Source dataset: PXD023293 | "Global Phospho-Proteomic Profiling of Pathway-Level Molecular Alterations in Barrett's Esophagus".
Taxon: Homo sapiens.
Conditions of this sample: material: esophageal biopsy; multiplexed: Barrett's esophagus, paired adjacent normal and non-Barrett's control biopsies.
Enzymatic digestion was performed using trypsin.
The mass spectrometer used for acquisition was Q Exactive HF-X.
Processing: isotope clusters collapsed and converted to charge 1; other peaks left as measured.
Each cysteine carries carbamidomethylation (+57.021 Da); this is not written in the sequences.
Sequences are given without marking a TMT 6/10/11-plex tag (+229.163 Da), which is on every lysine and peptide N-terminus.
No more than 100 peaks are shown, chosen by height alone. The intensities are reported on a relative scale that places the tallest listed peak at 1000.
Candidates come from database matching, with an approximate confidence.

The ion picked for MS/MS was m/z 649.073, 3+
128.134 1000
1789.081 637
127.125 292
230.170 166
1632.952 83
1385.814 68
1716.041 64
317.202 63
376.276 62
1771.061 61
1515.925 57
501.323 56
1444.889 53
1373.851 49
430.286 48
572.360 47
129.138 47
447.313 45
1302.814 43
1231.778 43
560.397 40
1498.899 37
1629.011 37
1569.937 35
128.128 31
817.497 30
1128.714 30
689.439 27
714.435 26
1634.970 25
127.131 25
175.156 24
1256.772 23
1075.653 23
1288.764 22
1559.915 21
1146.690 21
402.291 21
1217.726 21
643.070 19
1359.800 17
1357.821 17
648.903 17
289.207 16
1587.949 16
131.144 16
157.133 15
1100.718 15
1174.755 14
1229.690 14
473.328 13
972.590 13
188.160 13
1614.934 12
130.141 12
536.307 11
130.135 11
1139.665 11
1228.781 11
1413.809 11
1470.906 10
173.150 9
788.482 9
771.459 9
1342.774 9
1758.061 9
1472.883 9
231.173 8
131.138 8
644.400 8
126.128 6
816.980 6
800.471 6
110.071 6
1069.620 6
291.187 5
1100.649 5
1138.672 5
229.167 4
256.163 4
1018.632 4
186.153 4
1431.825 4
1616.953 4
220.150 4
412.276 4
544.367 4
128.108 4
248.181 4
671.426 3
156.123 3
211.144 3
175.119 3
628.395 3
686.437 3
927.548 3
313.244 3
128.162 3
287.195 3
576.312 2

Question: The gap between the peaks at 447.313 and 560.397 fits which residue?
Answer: Peak-to-peak difference 113.084; matches leucine or isoleucine (L/I), residue mass 113.084.

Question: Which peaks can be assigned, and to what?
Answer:
mz,ion
376.276,y1 +K
447.313,y2 +A
560.397,y3 +L
689.439,y4 +E
817.497,y5 +Q
1174.755,y6 +K
1231.778,y7 +G
1302.814,y8 +A
1373.851,y9 +A
1444.889,y10 +A
1515.925,y11 +A
1629.011,y12 +L
317.202,b1 +S
430.286,b2 +L
501.323,b3 +A
572.360,b4 +A
714.435,b6 +AA
771.459,b7 +G
1128.714,b8 +K
1256.772,b9 +Q
1385.814,b10 +E
1498.899,b11 +L
1569.937,b12 +A
671.426,y4-H2O
800.471,y5-NH3
412.276,b2-H2O
289.207,a1
402.291,a2
473.328,a3
544.367,a4
686.437,a6
1100.718,a8
1228.781,a9
1357.821,a10
1470.906,a11
643.070,p-H2O^3
230.170,intact tag
126.128,reporter ion
127.125,reporter ion
127.131,reporter ion
128.128,reporter ion
128.134,reporter ion
129.138,reporter ion
130.135,reporter ion
130.141,reporter ion
131.138,reporter ion
131.144,reporter ion
231.173,intact tag M+1

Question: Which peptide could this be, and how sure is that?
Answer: SLAAAAGKQELAK (99%)

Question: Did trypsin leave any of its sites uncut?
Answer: The sequence shows 1: after K8.

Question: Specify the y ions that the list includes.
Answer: y1, y2, y3, y4, y5, y6, y7, y8, y9, y10, y11 and y12.

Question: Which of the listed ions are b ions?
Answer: b1, b2, b3, b4, b6, b7, b8, b9, b10, b11 and b12.